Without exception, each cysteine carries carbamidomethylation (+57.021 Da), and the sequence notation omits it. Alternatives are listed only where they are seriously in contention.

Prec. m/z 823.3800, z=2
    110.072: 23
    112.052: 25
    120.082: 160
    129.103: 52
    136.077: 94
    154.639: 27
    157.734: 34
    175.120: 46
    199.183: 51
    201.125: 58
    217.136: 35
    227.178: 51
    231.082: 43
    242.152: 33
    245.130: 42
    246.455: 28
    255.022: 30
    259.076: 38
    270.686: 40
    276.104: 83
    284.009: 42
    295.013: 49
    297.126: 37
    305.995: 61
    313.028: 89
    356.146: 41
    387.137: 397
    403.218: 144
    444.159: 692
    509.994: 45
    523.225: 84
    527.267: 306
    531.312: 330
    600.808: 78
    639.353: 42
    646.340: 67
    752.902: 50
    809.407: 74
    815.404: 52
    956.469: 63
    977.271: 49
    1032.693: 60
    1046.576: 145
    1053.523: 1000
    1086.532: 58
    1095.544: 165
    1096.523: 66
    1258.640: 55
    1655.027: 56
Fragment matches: 175.12 [y1] | 403.22 [y3] | 531.31 [y4] | 646.34 [y5] | 809.41 [y6] | 956.47 [y7] | 1053.52 [y8] | 527.27 [y8++] | 600.81 [y9++] | 217.14 [int(FP-CO)] | 245.13 [int(FP)] | 523.23 [int(PFYD)] | 120.08 [imm(F)] | 136.08 [imm(Y)]
Matches:
#1 [Acetyl]-SMQGFPFYDKPMR - probable
Elemental formula: C75H108N18O20S2 | Calculated monoisotopic mass: 1644.7429 Da | Error: +1.6 ppm | Share of listed intensity explained: 47% | Residues the ladder does not order: S1-G4, P11-M12

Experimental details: Sample source (organism): Homo sapiens. Digestion of the proteins employed trypsin. Fragmented using HCD.